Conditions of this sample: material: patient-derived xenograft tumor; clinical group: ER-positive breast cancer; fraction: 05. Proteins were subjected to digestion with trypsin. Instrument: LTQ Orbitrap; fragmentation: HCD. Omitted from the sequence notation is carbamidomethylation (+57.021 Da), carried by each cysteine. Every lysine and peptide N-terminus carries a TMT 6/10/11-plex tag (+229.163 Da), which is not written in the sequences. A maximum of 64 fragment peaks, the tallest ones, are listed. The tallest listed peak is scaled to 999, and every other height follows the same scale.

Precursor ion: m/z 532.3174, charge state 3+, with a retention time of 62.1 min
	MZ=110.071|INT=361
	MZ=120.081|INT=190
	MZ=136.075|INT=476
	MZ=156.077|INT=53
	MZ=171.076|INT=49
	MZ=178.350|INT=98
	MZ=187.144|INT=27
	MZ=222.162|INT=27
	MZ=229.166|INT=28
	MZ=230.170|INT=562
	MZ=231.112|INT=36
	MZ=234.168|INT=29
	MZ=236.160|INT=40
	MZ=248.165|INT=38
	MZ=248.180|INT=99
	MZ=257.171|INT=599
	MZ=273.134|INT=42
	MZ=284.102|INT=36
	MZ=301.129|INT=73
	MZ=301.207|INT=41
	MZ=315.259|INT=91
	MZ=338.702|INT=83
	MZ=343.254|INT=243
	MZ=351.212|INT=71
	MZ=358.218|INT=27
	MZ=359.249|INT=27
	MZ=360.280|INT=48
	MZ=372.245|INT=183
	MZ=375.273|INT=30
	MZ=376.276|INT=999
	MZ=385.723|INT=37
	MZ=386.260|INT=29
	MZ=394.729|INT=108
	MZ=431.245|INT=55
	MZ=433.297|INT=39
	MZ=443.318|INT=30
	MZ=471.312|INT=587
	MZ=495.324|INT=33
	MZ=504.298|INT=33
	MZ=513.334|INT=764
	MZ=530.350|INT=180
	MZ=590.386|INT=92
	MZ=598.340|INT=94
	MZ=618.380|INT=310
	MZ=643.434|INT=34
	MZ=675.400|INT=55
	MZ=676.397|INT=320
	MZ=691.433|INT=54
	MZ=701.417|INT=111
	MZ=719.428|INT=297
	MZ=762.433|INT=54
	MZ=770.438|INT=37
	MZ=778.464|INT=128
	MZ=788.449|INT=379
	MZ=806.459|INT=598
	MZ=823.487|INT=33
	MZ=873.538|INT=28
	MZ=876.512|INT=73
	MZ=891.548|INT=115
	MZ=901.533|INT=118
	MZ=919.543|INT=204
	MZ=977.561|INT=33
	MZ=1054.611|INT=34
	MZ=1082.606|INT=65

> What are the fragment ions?
376.276 is y1; 513.334 is y2; 257.171 is y2(2+); 676.397 is y3; 338.702 is y3(2+); 876.512 is y5; 977.561 is y6; 343.254 is b1; 471.312 is b2; 618.380 is b3; 719.428 is b4; 806.459 is b5; 919.543 is b6; 1082.606 is b7; 359.249 is y1-NH3; 495.324 is y2-H2O; 701.417 is b4-H2O; 788.449 is b5-H2O; 901.533 is b6-H2O; 315.259 is a1; 443.318 is a2; 590.386 is a3; 691.433 is a4; 778.464 is a5; 891.548 is a6; 1054.611 is a7; 273.134 is int YH-CO; 301.129 is int YH; 110.071 is imm(H); 120.081 is imm(F); 136.075 is imm(Y); 230.170 is tag ion

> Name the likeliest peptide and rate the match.
IQFTSLYHK, confident

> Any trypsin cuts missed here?
Count: 0.

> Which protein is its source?
Forkhead box protein K1 (FOXK1, P85037, Homo sapiens), residues 199 to 207; the same sequence is also encoded elsewhere (other genes: 1).

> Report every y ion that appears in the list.
y1, y2, y3, y5 and y6.

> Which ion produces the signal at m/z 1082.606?
Peak m/z 1082.606 -> b7: the first 7 residues (IQFTSLY), charge 1+.